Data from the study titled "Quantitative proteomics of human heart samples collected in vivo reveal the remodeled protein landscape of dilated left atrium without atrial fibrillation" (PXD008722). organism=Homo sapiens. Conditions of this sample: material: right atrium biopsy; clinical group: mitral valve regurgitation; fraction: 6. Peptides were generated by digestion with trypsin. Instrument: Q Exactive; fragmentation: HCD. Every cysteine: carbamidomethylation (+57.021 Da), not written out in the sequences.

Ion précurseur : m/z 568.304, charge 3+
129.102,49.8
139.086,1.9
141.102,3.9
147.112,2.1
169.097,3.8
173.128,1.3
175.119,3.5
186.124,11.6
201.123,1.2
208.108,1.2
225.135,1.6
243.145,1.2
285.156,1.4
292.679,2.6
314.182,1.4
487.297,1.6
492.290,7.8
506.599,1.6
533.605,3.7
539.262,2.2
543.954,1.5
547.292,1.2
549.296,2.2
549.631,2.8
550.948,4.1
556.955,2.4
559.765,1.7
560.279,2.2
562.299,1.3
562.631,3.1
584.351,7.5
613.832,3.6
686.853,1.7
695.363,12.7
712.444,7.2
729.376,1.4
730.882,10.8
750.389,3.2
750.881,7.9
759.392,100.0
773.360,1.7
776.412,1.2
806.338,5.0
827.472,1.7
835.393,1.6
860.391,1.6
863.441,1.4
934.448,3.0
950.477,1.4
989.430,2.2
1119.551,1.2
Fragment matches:
- 169.10: b2-17
- 175.12: y1
- 186.12: b2
- 225.14: b3-18
- 243.15: b3
- 292.68: y5^2
- 314.18: b4
- 487.30: y4
- 492.29: y8^2
- 506.60: y13^3
- 549.30: y14^3
- 549.63: y14^3 13C
- 560.28: b10^2
- 562.30: precursor-18^3
- 562.63: precursor-17^3
- 584.35: y5
- 613.83: y10^2
- 686.85: y11-17^2
- 695.36: y11^2
- 712.44: y6
- 730.88: y12^2
- 750.39: y13-18^2
- 750.88: y13-17^2
- 759.39: y13^2
- 827.47: y7
- 1119.55: b10
Possible identities:
1) GKGAYQDRDKPAQIR - 0.99
PTMs: none
Intensity explained: 67%
Bond coverage: 11 of 14
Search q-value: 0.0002
Source protein: T-complex protein 1 subunit delta (CCT4, P50991)
Taxon: Homo sapiens
Measured neutral mass: 1701.890 Da
Order not shown by the fragments: Q6-D7, A12-I14